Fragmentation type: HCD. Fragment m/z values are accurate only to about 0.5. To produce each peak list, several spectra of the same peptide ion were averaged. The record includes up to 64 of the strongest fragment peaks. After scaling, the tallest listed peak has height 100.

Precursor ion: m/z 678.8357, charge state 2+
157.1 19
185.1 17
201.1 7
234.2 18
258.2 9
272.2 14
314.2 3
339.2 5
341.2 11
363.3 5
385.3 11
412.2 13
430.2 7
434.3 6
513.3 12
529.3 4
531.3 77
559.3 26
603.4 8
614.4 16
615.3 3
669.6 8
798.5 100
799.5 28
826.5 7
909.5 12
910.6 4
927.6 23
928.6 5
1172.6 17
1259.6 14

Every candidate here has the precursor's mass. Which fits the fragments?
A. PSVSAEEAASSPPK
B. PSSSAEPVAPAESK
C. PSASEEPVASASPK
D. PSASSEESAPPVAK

Choose B, PSSSAEPVAPAESK. The b and y ions that match come to 4 for A, 13 for B, 3 for C and 8 for D.

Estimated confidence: 0.99
Interpreted peaks:
157.1  a2+
185.1  b2+
234.2  y2+
272.2  b3+
341.2  b4-H2O+
363.3  y3+
412.2  b5-H2O+
430.2  b5+
434.3  y4+
513.3  y5-H2O+
531.3  y5+
559.3  b6+
798.5  y8+
799.5  y8+ isotope
826.5  b9+
909.5  y9-H2O+
927.6  y9+
928.6  y9+ isotope
1172.6  y12+
1259.6  y13+